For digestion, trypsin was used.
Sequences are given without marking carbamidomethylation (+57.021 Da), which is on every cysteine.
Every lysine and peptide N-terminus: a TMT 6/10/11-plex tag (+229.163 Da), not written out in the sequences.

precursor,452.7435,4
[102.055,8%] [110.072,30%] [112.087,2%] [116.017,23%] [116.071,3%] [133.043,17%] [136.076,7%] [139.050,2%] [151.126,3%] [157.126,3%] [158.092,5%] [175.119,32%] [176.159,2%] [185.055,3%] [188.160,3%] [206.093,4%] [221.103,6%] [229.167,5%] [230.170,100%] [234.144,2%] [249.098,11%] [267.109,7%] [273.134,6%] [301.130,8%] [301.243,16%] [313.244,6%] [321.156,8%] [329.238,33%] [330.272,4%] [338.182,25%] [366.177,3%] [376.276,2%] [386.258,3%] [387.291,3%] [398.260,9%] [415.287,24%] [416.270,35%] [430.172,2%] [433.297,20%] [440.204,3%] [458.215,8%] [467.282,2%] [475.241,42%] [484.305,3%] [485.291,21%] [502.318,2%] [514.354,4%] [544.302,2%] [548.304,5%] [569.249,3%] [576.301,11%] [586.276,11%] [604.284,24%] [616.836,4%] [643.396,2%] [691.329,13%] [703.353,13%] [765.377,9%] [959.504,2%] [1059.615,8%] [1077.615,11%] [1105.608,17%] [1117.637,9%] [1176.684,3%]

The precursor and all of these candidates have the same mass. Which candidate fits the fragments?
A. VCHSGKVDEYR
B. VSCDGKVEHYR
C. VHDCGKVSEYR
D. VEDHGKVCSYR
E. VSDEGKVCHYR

B fits best. b and y ions matched: 4 for A, 12 for B, 3 for C, 3 for D and 5 for E.

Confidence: 99%
Fragment matches:
102.055: immonium E
110.072: immonium H
112.087: immonium R-NH3
133.043: immonium C(cam)
136.076: immonium Y
158.092: y1-NH3
175.119: y1
230.170: whole tag
249.098: internal EH-H2O
267.109: internal EH
273.134: internal HY-CO
301.130: internal HY
301.243: a1
321.156: y2-NH3
329.238: b1
338.182: y2
366.177: internal VEH
387.291: internal GK-CO
398.260: b2-H2O
415.287: internal GK
416.270: b2
430.172: internal EHY
458.215: y3-NH3
475.241: y3
514.354: internal GKV
544.302: b6-H2O++
548.304: a3
576.301: b3
586.276: y4-H2O
604.284: y4
616.836: y8++
643.396: internal GKVE
691.329: b4
703.353: y5
1077.615: a6
1105.608: b6
1117.637: y7